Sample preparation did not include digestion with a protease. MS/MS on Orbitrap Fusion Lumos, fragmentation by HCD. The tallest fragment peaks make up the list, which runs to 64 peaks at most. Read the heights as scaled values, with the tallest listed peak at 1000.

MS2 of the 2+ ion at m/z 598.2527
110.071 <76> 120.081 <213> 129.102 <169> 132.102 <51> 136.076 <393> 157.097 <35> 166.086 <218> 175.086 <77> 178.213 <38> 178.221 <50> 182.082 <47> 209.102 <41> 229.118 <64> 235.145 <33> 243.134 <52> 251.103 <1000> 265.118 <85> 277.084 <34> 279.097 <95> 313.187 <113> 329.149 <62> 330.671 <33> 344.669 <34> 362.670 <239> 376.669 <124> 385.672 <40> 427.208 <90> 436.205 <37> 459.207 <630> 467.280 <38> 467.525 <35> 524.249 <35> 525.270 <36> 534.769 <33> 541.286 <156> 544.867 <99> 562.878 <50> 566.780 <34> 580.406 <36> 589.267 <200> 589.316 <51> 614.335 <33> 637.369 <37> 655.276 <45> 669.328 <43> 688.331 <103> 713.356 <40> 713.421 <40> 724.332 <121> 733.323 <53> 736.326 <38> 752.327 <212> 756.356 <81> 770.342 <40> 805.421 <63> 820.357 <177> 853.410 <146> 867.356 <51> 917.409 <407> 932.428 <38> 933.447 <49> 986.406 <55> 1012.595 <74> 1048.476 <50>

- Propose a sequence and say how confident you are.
  DYPSKM[Oxidation]EYF
Certainty: 99%

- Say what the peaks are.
  a2: 251.103
y7^2: 459.207
y7: 917.409
imm(Y): 136.076
y1: 166.086
imm(F): 120.081
internal PSKM[Oxidation]EY: 752.327
internal PSKM[Oxidation]E: 589.267
y6: 820.357
y7-64: 853.410
internal PSK: 313.187
b2: 279.097
y7-64^2: 427.208
y6-64: 756.356
y2: 329.149
y5: 733.323
b7: 867.356
y5-64: 669.328
internal M[Oxidation]E: 277.084

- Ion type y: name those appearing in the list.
  y1, y2, y5, y6 and y7.

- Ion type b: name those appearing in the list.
  b2 and b7.